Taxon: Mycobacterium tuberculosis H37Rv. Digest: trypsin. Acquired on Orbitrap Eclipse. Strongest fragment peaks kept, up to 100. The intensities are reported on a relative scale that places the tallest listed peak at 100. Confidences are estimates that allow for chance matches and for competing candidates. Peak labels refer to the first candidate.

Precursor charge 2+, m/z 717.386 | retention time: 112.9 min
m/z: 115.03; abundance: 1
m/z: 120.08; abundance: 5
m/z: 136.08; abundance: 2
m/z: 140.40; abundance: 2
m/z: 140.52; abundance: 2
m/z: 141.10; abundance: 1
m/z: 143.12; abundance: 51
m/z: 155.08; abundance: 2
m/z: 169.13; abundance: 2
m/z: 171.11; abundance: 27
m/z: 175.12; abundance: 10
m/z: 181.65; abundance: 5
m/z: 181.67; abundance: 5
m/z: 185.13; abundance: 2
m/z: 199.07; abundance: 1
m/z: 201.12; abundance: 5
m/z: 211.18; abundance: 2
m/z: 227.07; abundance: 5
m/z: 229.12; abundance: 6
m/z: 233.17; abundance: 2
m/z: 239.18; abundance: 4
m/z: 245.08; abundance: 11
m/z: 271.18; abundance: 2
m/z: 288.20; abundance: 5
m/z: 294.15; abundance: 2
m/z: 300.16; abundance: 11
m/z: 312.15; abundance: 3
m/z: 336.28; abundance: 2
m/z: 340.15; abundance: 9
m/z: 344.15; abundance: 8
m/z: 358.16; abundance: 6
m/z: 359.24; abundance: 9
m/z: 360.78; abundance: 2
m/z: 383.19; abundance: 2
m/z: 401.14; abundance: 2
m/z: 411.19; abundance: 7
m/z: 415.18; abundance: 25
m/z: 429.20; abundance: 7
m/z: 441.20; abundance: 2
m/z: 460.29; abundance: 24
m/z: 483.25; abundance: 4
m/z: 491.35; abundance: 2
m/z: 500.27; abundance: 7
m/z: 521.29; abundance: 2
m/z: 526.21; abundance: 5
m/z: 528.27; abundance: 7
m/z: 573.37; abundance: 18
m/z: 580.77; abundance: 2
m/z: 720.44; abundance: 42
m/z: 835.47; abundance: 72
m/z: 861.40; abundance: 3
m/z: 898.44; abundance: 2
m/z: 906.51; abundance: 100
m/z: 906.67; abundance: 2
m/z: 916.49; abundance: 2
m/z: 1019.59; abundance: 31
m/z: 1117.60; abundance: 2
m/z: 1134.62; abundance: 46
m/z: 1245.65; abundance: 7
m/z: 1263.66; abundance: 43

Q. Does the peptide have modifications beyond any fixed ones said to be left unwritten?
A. No, nothing to report.

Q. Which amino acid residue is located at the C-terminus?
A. Arginine (R)

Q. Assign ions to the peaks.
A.
- 120.08: Imm-F
- 143.12: a2
- 171.11: b2
- 175.12: y1
- 185.13: int(LA)
- 201.12: int(VE-CO)
- 227.07: int(ED-H2O)
- 229.12: int(VE)
- 245.08: int(ED)
- 271.18: y2-NH3
- 288.20: y2
- 300.16: b3
- 340.15: int(EDL-H2O)
- 344.15: int(VED)
- 358.16: int(EDL)
- 359.24: y3
- 415.18: b4
- 429.20: int(EDLA)
- 460.29: y4
- 528.27: b5
- 573.37: y5
- 720.44: y6
- 835.47: y7
- 861.40: b8
- 906.51: y8
- 1019.59: y9
- 1117.60: y10-NH3
- 1134.62: y10
- 1245.65: y11-H2O
- 1263.66: y11

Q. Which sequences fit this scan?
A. AVEDLADFITALR (99%)

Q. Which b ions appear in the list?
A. b2, b3, b4, b5 and b8.